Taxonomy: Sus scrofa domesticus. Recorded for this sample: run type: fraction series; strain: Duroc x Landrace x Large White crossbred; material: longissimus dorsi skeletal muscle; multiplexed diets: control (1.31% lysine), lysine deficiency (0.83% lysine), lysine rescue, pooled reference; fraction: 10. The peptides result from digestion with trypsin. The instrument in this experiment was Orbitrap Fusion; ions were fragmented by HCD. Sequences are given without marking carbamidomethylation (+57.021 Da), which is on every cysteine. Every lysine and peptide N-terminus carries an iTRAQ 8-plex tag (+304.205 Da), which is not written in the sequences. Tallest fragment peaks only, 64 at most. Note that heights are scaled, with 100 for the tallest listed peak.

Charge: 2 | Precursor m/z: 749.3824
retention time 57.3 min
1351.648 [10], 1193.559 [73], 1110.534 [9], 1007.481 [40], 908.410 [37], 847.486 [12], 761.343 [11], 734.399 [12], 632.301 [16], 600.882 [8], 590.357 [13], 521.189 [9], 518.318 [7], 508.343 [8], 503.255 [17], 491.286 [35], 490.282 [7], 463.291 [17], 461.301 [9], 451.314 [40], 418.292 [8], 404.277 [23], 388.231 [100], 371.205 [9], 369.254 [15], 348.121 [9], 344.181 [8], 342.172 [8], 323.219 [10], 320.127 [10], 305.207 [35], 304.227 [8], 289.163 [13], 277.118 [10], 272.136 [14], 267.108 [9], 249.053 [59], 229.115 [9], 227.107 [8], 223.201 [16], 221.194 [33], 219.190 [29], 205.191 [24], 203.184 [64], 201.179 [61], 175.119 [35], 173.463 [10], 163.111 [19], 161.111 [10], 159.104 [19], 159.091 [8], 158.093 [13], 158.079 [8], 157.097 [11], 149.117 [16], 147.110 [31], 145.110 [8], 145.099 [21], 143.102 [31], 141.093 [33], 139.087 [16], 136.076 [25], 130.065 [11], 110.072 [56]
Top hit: WVFEEDVGGR
ID confidence: 0.99
Error: -4.3 ppm | Intensity explained: 29% | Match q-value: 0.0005 | Observed mass: 1496.750 Da | Peptide ends: one end was not made by the enzyme | Residues whose order the peaks leave open: none
Ion assignments:
1351.648 [10] = ?, 1193.559 [73] = ?, 1110.534 [9] = b6, 1007.481 [40] = y9, 908.410 [37] = y8, 847.486 [12] = ?, 761.343 [11] = y7, 734.399 [12] = ?, 632.301 [16] = y6, 600.882 [8] = ?, 590.357 [13] = b2, 521.189 [9] = internal FEED, 518.318 [7] = ?, 508.343 [8] = ?, 503.255 [17] = y5, 491.286 [35] = b1, 490.282 [7] = ?, 463.291 [17] = a1, 461.301 [9] = ?, 451.314 [40] = ?, 418.292 [8] = ?, 404.277 [23] = ?, 388.231 [100] = y4, 371.205 [9] = y4-NH3, 369.254 [15] = ?, 348.121 [9] = ?, 344.181 [8] = ?, 342.172 [8] = ?, 323.219 [10] = ?, 320.127 [10] = ?, 305.207 [35] = ?, 304.227 [8] = ?, 289.163 [13] = y3, 277.118 [10] = ?, 272.136 [14] = y3-NH3, 267.108 [9] = ?, 249.053 [59] = ?, 229.115 [9] = ?, 227.107 [8] = ?, 223.201 [16] = ?, 221.194 [33] = ?, 219.190 [29] = ?, 205.191 [24] = ?, 203.184 [64] = ?, 201.179 [61] = ?, 175.119 [35] = y1, 173.463 [10] = ?, 163.111 [19] = ?, 161.111 [10] = ?, 159.104 [19] = ?, 159.091 [8] = imm W, 158.093 [13] = y1-NH3, 158.079 [8] = ?, 157.097 [11] = ?, 149.117 [16] = ?, 147.110 [31] = ?, 145.110 [8] = ?, 145.099 [21] = ?, 143.102 [31] = ?, 141.093 [33] = ?, 139.087 [16] = ?, 136.076 [25] = ?, 130.065 [11] = ?, 110.072 [56] = ?